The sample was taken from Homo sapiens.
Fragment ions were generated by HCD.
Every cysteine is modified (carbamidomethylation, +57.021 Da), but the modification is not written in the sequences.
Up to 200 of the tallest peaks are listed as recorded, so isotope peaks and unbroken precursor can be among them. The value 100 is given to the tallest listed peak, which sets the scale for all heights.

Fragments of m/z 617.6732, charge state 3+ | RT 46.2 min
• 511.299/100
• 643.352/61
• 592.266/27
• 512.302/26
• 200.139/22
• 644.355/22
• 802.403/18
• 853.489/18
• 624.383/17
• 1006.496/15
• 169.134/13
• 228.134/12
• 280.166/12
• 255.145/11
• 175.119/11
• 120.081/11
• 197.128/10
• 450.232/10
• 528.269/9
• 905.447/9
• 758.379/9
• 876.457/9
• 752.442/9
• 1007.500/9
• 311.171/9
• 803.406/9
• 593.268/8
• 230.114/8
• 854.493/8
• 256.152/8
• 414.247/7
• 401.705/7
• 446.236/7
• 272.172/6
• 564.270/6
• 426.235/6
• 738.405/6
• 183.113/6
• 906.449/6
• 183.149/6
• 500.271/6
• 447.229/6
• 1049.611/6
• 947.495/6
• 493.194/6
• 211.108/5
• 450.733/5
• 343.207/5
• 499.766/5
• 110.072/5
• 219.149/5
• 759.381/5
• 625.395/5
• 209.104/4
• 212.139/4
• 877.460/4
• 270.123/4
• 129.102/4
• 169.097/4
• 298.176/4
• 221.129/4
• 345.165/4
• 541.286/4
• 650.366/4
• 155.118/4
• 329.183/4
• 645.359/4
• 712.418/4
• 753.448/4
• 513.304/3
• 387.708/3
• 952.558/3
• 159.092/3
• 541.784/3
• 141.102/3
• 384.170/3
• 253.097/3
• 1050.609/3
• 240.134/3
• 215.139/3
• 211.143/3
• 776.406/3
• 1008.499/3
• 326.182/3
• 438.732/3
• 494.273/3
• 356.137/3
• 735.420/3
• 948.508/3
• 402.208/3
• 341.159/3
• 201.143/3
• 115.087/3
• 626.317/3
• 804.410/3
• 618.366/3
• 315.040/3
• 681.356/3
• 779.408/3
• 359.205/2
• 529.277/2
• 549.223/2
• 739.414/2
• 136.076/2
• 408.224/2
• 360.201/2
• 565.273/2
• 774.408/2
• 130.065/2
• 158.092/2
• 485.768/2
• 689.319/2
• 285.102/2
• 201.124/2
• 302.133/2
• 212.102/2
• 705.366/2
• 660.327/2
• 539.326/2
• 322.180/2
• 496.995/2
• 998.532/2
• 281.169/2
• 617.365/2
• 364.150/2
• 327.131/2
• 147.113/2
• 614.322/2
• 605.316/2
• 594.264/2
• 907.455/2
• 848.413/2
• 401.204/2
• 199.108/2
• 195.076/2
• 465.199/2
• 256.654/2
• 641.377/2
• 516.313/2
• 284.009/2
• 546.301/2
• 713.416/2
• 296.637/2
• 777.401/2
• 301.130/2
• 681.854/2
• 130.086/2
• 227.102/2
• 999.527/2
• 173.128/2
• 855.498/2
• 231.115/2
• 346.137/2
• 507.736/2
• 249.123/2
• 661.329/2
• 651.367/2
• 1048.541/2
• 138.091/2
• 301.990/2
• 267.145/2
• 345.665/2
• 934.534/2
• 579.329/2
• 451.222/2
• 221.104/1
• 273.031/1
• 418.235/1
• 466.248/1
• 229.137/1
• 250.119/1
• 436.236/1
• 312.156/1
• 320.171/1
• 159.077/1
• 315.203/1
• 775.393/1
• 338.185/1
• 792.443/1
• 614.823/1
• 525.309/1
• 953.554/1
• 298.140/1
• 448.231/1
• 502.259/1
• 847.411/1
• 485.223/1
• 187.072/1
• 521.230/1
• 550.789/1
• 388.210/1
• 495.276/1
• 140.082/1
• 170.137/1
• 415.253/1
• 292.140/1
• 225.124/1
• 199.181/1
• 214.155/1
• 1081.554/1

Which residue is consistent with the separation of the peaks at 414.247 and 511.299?
It works out to 97.052, which fits proline (P) (residue mass 97.053).

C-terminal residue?
Arginine, i.e. R.

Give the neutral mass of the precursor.
(m/z − 1.00728) × 3 = 1849.998 Da.

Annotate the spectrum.
511.299 = y5; 592.266 = b5; 512.302 = y5 13C; 802.403 = b7; 853.489 = y8; 624.383 = y6; 169.134 = int. VP-CO; 280.166 = int. PVT-H2O; 255.145 = y2-NH3; 175.119 = y1; 197.128 = int. VP; 450.232 = b8++; 528.269 = b5-CH4SO; 752.442 = y7; 311.171 = int. VTQ-H2O; 803.406 = b7 13C; 593.268 = b5 13C; 230.114 = int. TQ; 854.493 = y8 13C; 256.152 = y5++; 414.247 = y4; 401.705 = b7++; 272.172 = y2; 564.270 = a5; 426.235 = int. PVTQ; 738.405 = b7-CH4SO; 183.113 = int. VT-H2O; 183.149 = int. PL-CO; 500.271 = b9++ 13C; 1049.611 = y10; 493.194 = b4; 450.733 = b8++ 13C; 343.207 = y3; 499.766 = b9++; 110.072 = imm(H); 209.104 = b2; 169.097 = int. PA; 298.176 = int. PVT; 345.165 = b6++; 541.286 = b10-H2O++; 329.183 = int. VTQ; 753.448 = y7 13C; 513.304 = y5 13C2; 952.558 = y9; 541.784 = b10-H2O++ 13C; 141.102 = int. PA-CO; 384.170 = int. M[Oxidation]HV; 1050.609 = y10 13C; 240.134 = int. PAA; 211.143 = int. PL; 326.182 = y3-NH3; 494.273 = y5-NH3; 356.137 = b3; 735.420 = y7-NH3; 402.208 = b7++ 13C; 804.410 = b7 13C2; 529.277 = b5-CH4SO 13C; 739.414 = b7-CH4SO 13C; 565.273 = a5 13C; 774.408 = a7; 158.092 = y1-NH3; 689.319 = b6; 285.102 = int. HM[Oxidation]; 201.124 = int. VT; 212.102 = int. TQ-H2O; 998.532 = b9; 281.169 = int. PVT-H2O 13C; 614.322 = b11++; 605.316 = b11-H2O++; 256.654 = y5++ 13C; 296.637 = b5++; 999.527 = b9 13C; 173.128 = int. VT-CO; 855.498 = y8 13C2; 231.115 = int. TQ 13C; 345.665 = b6++ 13C; 614.823 = b11++ 13C; 525.309 = y10++; 953.554 = y9 13C; 521.230 = int. HM[Oxidation]HV; 495.276 = y5-NH3 13C; 170.137 = int. VP-CO 13C; 415.253 = y4 13C; 292.140 = b3-CH4SO; 1081.554 = b10-H2O

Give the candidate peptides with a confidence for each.
AHM[Oxidation]HVPLPVTQLPAAPR
Match confidence: near certain
Alternatives: none in contention

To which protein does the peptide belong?
Arylsulfatase G (ARSG, Q96EG1), residues 248 to 264.

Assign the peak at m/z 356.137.
m/z 356.137 represents b3, namely the first 3 residues (AHM), charge 1+.